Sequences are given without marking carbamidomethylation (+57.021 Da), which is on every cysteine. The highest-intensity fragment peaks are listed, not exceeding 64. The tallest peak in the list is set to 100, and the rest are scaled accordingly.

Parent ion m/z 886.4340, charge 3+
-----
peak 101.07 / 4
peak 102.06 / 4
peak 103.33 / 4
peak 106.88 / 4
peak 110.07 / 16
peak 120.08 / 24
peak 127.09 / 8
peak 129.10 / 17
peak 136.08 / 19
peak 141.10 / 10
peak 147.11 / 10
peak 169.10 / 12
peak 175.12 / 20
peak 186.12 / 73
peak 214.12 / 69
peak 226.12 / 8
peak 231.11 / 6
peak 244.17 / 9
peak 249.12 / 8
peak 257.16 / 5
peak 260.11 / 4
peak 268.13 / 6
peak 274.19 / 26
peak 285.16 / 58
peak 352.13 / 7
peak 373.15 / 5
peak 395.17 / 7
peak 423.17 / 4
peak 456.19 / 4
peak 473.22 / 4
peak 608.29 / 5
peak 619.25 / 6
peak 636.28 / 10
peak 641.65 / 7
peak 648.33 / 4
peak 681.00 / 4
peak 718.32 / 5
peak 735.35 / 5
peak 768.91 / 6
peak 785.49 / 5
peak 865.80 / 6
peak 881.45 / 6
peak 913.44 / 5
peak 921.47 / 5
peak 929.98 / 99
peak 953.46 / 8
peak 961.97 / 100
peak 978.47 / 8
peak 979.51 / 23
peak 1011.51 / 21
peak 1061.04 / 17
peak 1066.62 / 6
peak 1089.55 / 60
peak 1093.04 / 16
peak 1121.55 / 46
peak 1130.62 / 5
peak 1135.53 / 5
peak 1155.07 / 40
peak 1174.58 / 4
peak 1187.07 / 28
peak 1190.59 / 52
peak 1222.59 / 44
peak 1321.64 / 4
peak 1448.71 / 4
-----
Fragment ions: 175.12 -> y1 | 274.19 -> y2 | 1130.62 -> y10 | 768.91 -> y13^2+ | 913.44 -> y15^2+ | 961.97 -> y16^2+ | 1011.51 -> y17^2+ | 1093.04 -> y18^2+ | 1121.55 -> y19^2+ | 1187.07 -> y20^2+ | 1222.59 -> y21^2+ | 214.12 -> b2 | 285.16 -> b3 | 473.22 -> b5 | 636.28 -> b6 | 735.35 -> b7 | 1066.62 -> y10-64 | 881.45 -> y15-64^2+ | 929.98 -> y16-64^2+ | 953.46 -> y16-17^2+ | 979.51 -> y17-64^2+ | 1061.04 -> y18-64^2+ | 1089.55 -> y19-64^2+ | 1155.07 -> y20-64^2+ | 1190.59 -> y21-64^2+ | 268.13 -> b3-17 | 456.19 -> b5-17 | 619.25 -> b6-17 | 718.32 -> b7-17 | 186.12 -> a2 | 257.16 -> a3 | 608.29 -> a6 | 260.11 -> AMG internal | 352.13 -> MGY internal | 423.17 -> AMGY internal | 102.06 -> immonium E | 136.08 -> immonium Y
Assignment: NVAMGYVPCEYSRPGTM(ox)LLVEVR, almost certain
Modified residues: oxidation on M17 | Elemental formula: C115H185N31O35S3 | Monoisotopic mass: 2656.2812 Da | Mass error: -0.4 ppm | Share of listed intensity explained: 82% | Bond coverage: 11 of 22 | Protein: Aminomethyltransferase, mitochondrial (AMT, P48728) | Measured neutral mass: 2656.280 Da

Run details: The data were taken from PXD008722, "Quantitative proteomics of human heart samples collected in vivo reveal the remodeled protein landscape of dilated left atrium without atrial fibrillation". Sample species: Homo sapiens. The digesting enzyme was trypsin. Precursors were fragmented using HCD; instrument: Q Exactive.